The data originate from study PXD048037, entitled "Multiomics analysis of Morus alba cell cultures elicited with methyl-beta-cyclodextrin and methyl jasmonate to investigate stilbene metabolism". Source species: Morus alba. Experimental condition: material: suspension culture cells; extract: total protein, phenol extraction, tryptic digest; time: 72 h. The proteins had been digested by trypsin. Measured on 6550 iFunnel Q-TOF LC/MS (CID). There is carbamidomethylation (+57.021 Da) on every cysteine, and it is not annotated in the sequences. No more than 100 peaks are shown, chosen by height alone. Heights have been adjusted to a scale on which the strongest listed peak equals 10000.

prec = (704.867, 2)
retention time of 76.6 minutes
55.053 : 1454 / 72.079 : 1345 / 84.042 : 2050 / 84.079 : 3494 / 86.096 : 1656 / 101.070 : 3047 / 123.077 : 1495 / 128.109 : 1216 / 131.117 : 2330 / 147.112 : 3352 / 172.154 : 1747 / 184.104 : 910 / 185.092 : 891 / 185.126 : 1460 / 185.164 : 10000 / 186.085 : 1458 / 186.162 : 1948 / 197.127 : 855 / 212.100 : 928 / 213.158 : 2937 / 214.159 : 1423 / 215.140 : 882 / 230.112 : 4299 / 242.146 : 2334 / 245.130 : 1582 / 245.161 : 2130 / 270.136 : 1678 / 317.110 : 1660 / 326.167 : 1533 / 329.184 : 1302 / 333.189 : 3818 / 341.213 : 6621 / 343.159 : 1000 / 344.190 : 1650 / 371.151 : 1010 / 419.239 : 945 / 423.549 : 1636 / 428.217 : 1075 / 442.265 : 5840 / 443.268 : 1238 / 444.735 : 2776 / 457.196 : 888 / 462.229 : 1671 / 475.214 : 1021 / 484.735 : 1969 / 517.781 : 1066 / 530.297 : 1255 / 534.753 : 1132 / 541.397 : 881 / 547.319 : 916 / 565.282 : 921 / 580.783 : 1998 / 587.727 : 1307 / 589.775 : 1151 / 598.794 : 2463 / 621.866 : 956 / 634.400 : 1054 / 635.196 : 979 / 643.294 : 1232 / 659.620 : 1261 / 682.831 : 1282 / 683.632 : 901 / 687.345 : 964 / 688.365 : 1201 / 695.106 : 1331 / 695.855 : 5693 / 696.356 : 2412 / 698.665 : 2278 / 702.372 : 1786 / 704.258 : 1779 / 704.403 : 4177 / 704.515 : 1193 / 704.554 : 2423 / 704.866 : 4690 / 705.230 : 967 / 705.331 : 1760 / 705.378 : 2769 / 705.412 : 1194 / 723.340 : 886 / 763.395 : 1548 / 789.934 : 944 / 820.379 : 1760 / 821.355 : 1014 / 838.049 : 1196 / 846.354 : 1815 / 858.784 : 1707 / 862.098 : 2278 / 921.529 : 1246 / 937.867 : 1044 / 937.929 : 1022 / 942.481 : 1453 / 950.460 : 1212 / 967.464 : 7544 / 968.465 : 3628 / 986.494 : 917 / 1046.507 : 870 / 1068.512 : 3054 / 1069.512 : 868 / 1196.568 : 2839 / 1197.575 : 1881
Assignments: 72.079 [imm. V] | 84.079 [imm. K-NH3] | 86.096 [imm. L/I] | 101.070 [imm. Q] | 147.112 [y1] | 185.164 [a2] | 213.158 [b2] | 333.189 [y2] | 341.213 [b3] | 442.265 [b4] | 443.268 [b4 isotope] | 462.229 [y3] | 534.753 [y8++] | 589.775 [y9-H2O++] | 598.794 [y9++] | 695.855 [parent-H2O++] | 696.356 [parent-H2O++ isotope] | 704.866 [parent++] | 723.340 [y5] | 821.355 [int. PFFNEW] | 967.464 [y7] | 968.465 [y7 isotope] | 1068.512 [y8] | 1069.512 [y8 isotope] | 1196.568 [y9] | 1197.575 [y9 isotope]
First choice: VLQTPFFNEWK [almost certain]
Modifications: none | Theoretical neutral mass: 1407.7187 Da | Protein match: Putative nitronate monooxygenase (L484_010808, W9SAP4) | Position in protein: 238-248